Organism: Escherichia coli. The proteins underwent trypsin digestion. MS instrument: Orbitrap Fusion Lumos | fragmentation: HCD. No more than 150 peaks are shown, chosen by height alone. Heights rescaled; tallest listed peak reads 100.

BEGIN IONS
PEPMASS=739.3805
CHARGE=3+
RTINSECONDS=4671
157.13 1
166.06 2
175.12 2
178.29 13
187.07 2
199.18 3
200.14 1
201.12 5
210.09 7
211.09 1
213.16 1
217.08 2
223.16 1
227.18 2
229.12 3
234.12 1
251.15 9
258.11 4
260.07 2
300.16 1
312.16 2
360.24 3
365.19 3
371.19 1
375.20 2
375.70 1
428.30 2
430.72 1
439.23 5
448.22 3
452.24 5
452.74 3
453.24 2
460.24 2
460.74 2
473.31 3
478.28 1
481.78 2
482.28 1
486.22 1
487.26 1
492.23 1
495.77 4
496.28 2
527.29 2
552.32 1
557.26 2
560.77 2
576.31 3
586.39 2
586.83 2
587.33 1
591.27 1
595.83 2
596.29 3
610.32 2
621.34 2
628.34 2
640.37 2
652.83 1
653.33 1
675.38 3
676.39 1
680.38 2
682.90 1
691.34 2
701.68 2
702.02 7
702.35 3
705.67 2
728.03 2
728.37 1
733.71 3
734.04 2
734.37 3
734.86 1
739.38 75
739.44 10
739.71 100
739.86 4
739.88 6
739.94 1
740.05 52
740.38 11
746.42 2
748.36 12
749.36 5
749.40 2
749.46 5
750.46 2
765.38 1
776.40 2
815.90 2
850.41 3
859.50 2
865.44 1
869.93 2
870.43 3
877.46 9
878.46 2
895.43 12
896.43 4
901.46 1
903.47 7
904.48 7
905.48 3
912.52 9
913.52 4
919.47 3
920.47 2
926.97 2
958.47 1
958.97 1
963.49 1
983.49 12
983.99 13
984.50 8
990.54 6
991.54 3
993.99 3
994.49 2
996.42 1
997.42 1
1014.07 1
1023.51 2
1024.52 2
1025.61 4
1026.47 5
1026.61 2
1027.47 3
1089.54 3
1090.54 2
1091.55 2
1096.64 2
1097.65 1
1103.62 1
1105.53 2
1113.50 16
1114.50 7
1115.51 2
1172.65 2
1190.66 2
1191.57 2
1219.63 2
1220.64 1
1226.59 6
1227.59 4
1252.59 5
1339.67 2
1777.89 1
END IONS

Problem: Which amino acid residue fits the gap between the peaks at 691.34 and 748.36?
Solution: The residue mass of glycine (G) is 57.02, which matches the gap of 57.02.

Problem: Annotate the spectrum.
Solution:
* 175.12 = y1
* 360.24 = y3
* 576.31 = y5
* 691.34 = y6
* 748.36 = y7
* 895.43 = y8
* 448.22 = y8++
* 1026.47 = y9
* 1113.50 = y10
* 557.26 = y10++
* 1226.59 = y11
* 1339.67 = y12
* 734.37 = y13++
* 869.93 = y15++
* 983.49 = y17++
* 701.68 = y18+++
* 251.15 = b2
* 365.19 = b3
* 478.28 = b4
* 621.34 = b5
* 749.40 = b6
* 375.20 = b6++
* 877.46 = b7
* 439.23 = b7++
* 990.54 = b8
* 495.77 = b8++
* 1103.62 = b9
* 552.32 = b9++
* 1190.66 = b10
* 595.83 = b10++
* 430.72 = b7-NH3++
* 487.26 = b8-NH3++
* 1172.65 = b10-H2O
* 586.83 = b10-H2O++
* 223.16 = a2
* 733.71 = p-NH3+++
* 739.38 = p+++
* 199.18 = int. LL-CO
* 201.12 = int. LS
* 217.08 = int. DT
* 227.18 = int. LL
* 371.19 = int. NIE[Methyl]
* 375.70 = b6++ iso1
* 496.28 = b8++ iso1
* 587.33 = b10-H2O++ iso1
* 734.04 = p-NH3+++ iso1
* 734.86 = y13++ iso1
* 739.71 = p+++ iso1
* 749.36 = y7 iso1
* 870.43 = y15++ iso1
* 878.46 = b7 iso1
* 896.43 = y8 iso1
* 983.99 = y17++ iso1
* 984.50 = y17++ iso2
* 991.54 = b8 iso1
* 1027.47 = y9 iso1
* 1114.50 = y10 iso1
* 1115.51 = y10 iso2
* 1227.59 = y11 iso1

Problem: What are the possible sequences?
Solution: LHNIE[Methyl]QQLLSMFGDTDGKR
Est. probability: 90%